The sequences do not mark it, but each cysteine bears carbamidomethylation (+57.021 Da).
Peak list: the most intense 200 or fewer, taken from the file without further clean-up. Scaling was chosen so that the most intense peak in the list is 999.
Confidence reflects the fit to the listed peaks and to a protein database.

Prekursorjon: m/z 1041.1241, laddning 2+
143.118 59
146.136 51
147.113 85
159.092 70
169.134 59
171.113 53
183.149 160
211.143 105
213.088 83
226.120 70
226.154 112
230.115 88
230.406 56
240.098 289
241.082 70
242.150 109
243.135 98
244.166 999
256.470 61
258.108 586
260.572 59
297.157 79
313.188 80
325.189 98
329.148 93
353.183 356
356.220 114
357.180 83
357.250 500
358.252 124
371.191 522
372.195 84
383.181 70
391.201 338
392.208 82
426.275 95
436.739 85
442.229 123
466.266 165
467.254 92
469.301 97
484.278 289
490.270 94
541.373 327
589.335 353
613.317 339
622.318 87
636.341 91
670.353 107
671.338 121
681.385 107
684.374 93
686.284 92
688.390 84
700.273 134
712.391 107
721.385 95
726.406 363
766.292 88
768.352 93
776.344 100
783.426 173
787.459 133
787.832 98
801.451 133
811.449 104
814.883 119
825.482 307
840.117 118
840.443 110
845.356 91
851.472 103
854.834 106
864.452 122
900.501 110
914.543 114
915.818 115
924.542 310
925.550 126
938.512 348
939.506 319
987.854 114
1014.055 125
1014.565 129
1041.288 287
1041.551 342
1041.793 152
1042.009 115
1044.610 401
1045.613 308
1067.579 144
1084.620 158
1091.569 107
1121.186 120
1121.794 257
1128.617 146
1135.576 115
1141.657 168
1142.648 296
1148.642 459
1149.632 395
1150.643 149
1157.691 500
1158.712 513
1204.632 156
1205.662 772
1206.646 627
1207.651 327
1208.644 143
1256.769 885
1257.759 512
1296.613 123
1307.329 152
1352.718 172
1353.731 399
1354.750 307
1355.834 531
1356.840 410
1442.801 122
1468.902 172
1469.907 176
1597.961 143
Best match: EQILELVVLEQFVAILPK (fairly confident, 90%)
Modified residues: none
Chemical formula: C99H165N21O27
Theoretical neutral mass: 2080.2184 Da
Precursor mass error: +7.3 ppm
Species: Homo sapiens
Measured neutral mass: 2080.234 Da
Identified fragments: 244.166 = y2; 1256.769 = y11; 258.108 = b2; 1355.834 = y12; 371.191 = b3; 357.250 = y3; 1157.691 = y10; 1148.642 = b10-H2O; 1356.840 = y12 13C; 1044.610 = y9; 1149.632 = b10-NH3; 726.406 = b6; 353.183 = b3-H2O; 613.317 = b5; 541.373 = y5; 924.542 = b8; 1045.613 = y9 13C; 825.482 = b7; 484.278 = b4; 240.098 = b2-H2O; 1469.907 = y13 13C; 1468.902 = y13; 466.266 = b4-H2O; 183.149 = internal LP-CO; 1150.643 = b10-NH3 13C; 1597.961 = y14; 925.550 = b8 13C; 358.252 = y3 13C; 356.220 = internal ILE; 226.154 = y2-H2O; 242.150 = internal QI; 211.143 = internal LP; 243.135 = internal LE; 469.301 = internal ILEL; 467.254 = b4-NH3; 230.115 = a2; 147.113 = y1; 372.195 = b3 13C; 241.082 = b2-NH3; 143.118 = internal VA-CO; 171.113 = internal VA

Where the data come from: The origin of the sample is Homo sapiens. Experimental condition: strain: U2OS; treatment: hydroxyurea; time: 2 h; extract: His10-SUMO-2 conjugate purification (denaturing). Proteolytic enzyme: trypsin. Precursor fragmentation: HCD.